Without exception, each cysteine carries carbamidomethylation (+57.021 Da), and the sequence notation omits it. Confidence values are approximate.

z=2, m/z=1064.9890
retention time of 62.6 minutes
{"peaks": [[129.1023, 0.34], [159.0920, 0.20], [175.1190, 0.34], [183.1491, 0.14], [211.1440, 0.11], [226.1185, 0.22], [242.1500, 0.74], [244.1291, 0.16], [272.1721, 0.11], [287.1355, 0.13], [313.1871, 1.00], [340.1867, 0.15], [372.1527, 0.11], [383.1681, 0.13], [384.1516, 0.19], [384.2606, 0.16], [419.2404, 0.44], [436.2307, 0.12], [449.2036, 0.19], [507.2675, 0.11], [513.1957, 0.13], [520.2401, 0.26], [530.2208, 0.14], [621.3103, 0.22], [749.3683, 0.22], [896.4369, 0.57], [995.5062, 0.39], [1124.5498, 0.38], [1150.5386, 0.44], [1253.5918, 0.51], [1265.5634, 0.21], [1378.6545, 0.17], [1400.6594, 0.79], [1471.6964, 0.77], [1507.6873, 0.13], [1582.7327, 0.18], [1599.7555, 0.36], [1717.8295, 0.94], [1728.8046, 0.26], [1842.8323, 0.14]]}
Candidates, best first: {"[+43.0058]-DKNEQAFEEVFQNANFR": "high"}
Modified residues: carbamylation on the N-terminus
Chemical formula: C92H133N27O32
Bonds covered: 14 of 16
Protein match: Replication protein A 70 kDa DNA-binding subunit (RPA1, P27694)
Position in protein: 552-568
Precursor neutral mass: 2127.963 Da
Explained peaks: y11 (1400.6594), y12 (1471.6964), y7 (896.4369), y10 (1253.5918), y8 (995.5062), y9 (1124.5498), y13 (1599.7555), y1 (175.1190), y14 (1728.8046), y6 (749.3683), y5 (621.3103), b3-17 (384.1516), y13-17 (1582.7327), y15 (1842.8323), b4 (530.2208), b4-17 (513.1957), b2 (287.1355), b3-18 (383.1681), y3 (436.2307), y4 (507.2675), int. NEQ (372.1527)

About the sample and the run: Sample from Homo sapiens. Recorded for this sample: clinical group: histologically normal; time: adult; material: monocytes; extract: basic reversed-phase peptide fractionation; method: basic reversed-phase fractionation, LTQ Orbitrap Elite; fraction: 08. The protease here was trypsin. MS/MS fragmentation: HCD.